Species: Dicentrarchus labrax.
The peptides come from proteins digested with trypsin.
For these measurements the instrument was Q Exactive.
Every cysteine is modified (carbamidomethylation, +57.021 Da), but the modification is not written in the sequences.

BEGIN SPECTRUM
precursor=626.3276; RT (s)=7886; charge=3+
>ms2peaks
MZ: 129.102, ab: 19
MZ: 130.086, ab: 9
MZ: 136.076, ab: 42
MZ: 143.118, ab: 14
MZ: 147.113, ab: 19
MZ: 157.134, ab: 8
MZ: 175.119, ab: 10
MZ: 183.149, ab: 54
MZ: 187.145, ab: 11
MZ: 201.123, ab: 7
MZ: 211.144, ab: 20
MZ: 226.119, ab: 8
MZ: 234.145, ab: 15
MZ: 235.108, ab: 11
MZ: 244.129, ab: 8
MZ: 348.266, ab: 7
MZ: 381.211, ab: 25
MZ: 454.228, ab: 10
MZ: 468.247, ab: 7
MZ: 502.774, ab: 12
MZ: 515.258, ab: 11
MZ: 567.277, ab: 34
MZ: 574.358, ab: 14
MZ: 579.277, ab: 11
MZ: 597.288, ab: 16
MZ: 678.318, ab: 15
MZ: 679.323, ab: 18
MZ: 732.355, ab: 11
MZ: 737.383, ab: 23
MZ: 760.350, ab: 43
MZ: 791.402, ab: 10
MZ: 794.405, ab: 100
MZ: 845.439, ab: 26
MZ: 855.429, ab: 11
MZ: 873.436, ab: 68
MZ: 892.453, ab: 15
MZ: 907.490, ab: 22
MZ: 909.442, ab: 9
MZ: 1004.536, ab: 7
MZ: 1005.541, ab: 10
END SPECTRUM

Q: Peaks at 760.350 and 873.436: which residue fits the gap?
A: Here the gap is 113.086, a match for leucine or isoleucine (L/I) with its residue mass of 113.084.

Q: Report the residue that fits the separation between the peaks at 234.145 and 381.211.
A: That is a gap of 147.066, so it matches phenylalanine (F) (residue mass 147.068).

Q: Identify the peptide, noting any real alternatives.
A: [-17.0265]-QLDKEYLPIGGLGEFSK
Confidence: secure

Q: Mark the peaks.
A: 129.102 = y1-H2O, 130.086 = y1-NH3, 136.076 = immonium Y, 147.113 = y1, 183.149 = LP-CO internal, 211.144 = LP internal, 234.145 = y2, 235.108 = FS internal, 244.129 = DK internal, 381.211 = y3, 468.247 = b4, 502.774 = y10++, 567.277 = y5, 579.277 = b5-H2O, 597.288 = b5, 732.355 = a6, 737.383 = y7, 760.350 = b6, 794.405 = y8, 845.439 = a7, 855.429 = b7-H2O, 873.436 = b7, 907.490 = y9, 1004.536 = y10
Another precursor seems to contribute: ITISPLQDLTLYNPER (3+), giving 175.119 = y1, 515.258 = y4, 678.318 = y5, 791.402 = y6, 892.453 = y7, 1005.541 = y8